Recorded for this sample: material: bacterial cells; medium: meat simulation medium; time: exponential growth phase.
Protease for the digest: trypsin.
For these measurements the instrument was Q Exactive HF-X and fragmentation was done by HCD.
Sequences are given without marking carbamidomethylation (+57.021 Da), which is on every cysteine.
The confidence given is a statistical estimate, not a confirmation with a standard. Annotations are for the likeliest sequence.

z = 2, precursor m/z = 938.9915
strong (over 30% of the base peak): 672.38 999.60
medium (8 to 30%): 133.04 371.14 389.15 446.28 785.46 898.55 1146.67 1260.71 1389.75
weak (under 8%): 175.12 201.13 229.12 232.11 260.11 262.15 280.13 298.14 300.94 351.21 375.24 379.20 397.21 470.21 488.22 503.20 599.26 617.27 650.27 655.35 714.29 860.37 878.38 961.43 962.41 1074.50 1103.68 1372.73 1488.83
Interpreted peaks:
175.12  y1 +R
262.15  y2 +S
375.24  y3 +L
446.28  y4 +A
672.38  y6 +PE
785.46  y7 +I
898.55  y8 +L
999.60  y9 +T
1146.67  y10 +F
1260.71  y11 +N
1389.75  y12 +E
1488.83  y13 +V
229.12  b2 +EV
389.15  b3 +C
488.22  b4 +V
617.27  b5 +E
878.38  b7 +NF
655.35  y6-NH3
1372.73  y12-NH3
371.14  b3-H2O
470.21  b4-H2O
599.26  b5-H2O
714.29  b6-NH3
860.37  b7-H2O
961.43  b8-H2O
962.41  b8-NH3
1074.50  b9-H2O
201.13  a2
232.11  int(VC-CO)
260.11  int(VC)
280.13  int(PEA-H2O)
298.14  int(PEA)
503.20  int(CVEN)
133.04  imm. C(cam)
Putative IDs:
#1 EVCVENFTLIPEALSR (confidence 0.99)
Calculated mass: 1875.9400 Da
Explained intensity: 95%
Bonds covered: 13 of 15
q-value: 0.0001
Source protein: PF03932 family protein CutC (cutC, A0AAW9JT84)
Position in protein: 5-20
Precursor neutral mass: 1875.968 Da
Residues whose order the peaks leave open: E1-V2, P11-E12